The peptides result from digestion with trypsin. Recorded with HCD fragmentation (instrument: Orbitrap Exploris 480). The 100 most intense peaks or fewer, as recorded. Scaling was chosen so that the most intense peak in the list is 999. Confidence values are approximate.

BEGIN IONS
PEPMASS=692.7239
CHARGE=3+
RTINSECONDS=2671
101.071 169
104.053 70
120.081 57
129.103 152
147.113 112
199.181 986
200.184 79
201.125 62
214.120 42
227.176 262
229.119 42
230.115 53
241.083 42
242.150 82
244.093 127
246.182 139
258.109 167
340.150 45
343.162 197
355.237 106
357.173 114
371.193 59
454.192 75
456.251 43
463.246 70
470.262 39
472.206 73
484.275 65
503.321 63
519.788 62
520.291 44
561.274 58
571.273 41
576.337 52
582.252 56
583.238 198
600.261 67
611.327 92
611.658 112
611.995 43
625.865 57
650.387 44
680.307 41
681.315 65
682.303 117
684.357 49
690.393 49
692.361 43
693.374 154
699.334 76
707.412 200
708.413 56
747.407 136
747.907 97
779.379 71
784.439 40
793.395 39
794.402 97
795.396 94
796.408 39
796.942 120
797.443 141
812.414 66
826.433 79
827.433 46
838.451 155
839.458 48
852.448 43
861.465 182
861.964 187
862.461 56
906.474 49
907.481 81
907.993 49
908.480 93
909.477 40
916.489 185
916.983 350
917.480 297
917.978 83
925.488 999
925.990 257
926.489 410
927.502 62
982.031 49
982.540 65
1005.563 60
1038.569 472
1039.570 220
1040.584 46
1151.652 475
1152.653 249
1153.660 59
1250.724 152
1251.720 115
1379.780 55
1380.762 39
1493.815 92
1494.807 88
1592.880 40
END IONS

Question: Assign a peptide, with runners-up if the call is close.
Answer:
* IIQEVNEVLISMGFKEVK (0.99)

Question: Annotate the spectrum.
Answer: Q immonium = 101.071, M immonium = 104.053, F immonium = 120.081, y(1)-18 = 129.103, y(1) = 147.113, a(2) = 199.181, a(2) isotope = 200.184, int(IS) = 201.125, int(VN) = 214.120, b(2) = 227.176, int(EV) = 229.119, int(QE-28) = 230.115, int(IQ) = 242.150, int(NE) = 244.093, y(2) = 246.182, int(QE) = 258.109, int(EVN) = 343.162, b(3) = 355.237, int(IQE) = 371.193, y(8)^2+ = 463.246, int(IQEV) = 470.262, int(EVNE) = 472.206, b(4) = 484.275, y(4) = 503.321, y(9)^2+ = 519.788, y(9)^2+ isotope = 520.291, y(10)^2+ = 576.337, y(11)^2+ = 625.865, y(5) = 650.387, y(12)^2+ = 690.393, y(6) = 707.412, y(6) isotope = 708.413, y(13)^2+ = 747.407, y(13)^2+ isotope = 747.907, y(14)^2+ = 796.942, y(14)^2+ isotope = 797.443, b(7) = 826.433, b(7) isotope = 827.433, y(7) = 838.451, y(7) isotope = 839.458, y(15)-18^2+ = 852.448, y(15)^2+ = 861.465, y(15)^2+ isotope = 861.964, y(15)^2+ 2nd isotope = 862.461, b(8)-18 = 907.481, b(8)-17 = 908.480, b(8)-17 isotope = 909.477, y(16)-18^2+ = 916.489, y(16)-17^2+ = 916.983, y(16)-17^2+ isotope = 917.480, y(16)-17^2+ 2nd isotope = 917.978, y(17)^2+ = 982.031, y(17)^2+ isotope = 982.540, y(11) = 1250.724, y(11) isotope = 1251.720, y(12) = 1379.780, y(13) = 1493.815, y(13) isotope = 1494.807, y(14) = 1592.880

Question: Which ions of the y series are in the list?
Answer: y1, y2, y4, y5, y6, y7, y8, y9, y10, y11, y12, y13, y14, y15 and y17.

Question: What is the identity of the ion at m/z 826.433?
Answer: That's b(7) at m/z 826.433, in other words the first 7 residues (IIQEVNE), charge 1+.